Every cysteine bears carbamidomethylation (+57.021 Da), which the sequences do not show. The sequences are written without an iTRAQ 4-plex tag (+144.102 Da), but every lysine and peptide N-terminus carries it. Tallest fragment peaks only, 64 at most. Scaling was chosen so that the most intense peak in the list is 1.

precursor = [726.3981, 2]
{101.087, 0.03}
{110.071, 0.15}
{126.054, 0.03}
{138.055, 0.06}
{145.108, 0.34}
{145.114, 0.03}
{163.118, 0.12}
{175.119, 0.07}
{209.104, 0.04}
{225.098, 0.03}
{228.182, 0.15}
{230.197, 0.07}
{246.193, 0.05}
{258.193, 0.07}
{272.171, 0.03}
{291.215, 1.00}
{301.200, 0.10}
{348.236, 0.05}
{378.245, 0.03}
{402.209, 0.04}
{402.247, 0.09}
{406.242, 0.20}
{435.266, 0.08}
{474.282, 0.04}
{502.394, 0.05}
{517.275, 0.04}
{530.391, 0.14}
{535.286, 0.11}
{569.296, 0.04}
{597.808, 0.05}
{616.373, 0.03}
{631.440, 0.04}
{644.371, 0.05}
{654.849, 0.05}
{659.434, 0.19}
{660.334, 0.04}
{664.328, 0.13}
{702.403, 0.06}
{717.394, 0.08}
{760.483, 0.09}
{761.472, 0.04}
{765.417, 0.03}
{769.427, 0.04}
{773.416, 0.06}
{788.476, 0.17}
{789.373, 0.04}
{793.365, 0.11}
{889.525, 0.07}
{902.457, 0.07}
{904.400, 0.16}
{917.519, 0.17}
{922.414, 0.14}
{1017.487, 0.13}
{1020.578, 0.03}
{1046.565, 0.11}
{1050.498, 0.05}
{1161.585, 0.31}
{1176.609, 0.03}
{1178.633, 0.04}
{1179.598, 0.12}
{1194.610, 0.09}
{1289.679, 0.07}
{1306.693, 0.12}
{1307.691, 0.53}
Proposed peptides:
  LKEEEEDK	secure
Modifications: only the fixed ones | Error: -4.4 ppm | Intensity explained: 60% | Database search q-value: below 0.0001
Matched peaks:
145.108 intact tag
230.197 a1+
258.193 b1+
291.215 y1+
402.247 int(KE)
406.242 y2+
502.394 a2+
517.275 y3-H2O+
530.391 b2+
535.286 y3+
597.808 y7++
631.440 a3+
659.434 b3+
660.334 int(KEEE)
664.328 y4+
717.394 parent-H2O++
760.483 a4+
788.476 b4+
793.365 y5+
889.525 a5+
904.400 y6-H2O+
917.519 b5+
922.414 y6+
1046.565 b6+
1161.585 b7+
1176.609 y7-H2O+
1194.610 y7+

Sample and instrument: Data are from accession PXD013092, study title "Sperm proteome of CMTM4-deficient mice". Organism: Mus musculus. Sample conditions: material: sperm; itraq mix: Cmtm4 knockout and wild type. Enzyme used for proteolysis: trypsin. Spectra from Q Exactive.